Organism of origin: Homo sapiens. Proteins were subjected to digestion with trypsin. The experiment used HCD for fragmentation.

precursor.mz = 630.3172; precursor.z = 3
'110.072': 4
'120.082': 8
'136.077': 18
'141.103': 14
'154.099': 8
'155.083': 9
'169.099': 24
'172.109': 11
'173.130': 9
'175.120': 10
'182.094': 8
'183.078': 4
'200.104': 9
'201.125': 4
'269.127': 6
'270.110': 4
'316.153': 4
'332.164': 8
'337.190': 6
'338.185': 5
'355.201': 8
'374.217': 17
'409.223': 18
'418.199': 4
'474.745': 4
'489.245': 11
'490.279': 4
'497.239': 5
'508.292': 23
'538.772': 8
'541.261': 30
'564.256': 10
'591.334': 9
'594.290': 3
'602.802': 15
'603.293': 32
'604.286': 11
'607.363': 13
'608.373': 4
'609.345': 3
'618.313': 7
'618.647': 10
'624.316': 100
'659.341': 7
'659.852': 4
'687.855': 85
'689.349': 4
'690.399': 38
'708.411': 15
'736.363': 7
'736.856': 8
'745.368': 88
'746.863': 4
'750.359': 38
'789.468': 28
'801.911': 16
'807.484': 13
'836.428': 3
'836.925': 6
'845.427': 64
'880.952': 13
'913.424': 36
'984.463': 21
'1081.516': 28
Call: QASLDGLQQLRDNMGSR
Confidence: 90%
Calculated mass: 1887.9221 Da
Precursor mass error: +4.1 ppm
Source protein: TBC1 domain family member 25 (TBC1D25, Q3MII6)
Location: 504-520
Species: Homo sapiens
Measured neutral mass: 1887.930 Da
Residues whose order the peaks leave open: R11-D12, N13-S16
Identified fragments: y1 (175.120); y5 (564.256); y7++ (418.199); y8++ (474.745); y9++ (538.772); y10++ (602.802); y11++ (659.341); y12++ (687.855); y13++ (745.368); y14++ (801.911); y15++ (845.427); y16++ (880.952); b2 (200.104); y10-NH3++ (594.290); y13-H2O++ (736.363); y13-NH3++ (736.856); y15-H2O++ (836.428); b2-H2O (182.094); b2-NH3 (183.078); b3-H2O (269.127); b3-NH3 (270.110); b5-H2O (497.239); a2 (172.109); precursor-H2O+++ (624.316); internal SL-CO (173.130); internal SL (201.125); internal SLD (316.153); y15-H2O++ isotope (836.925)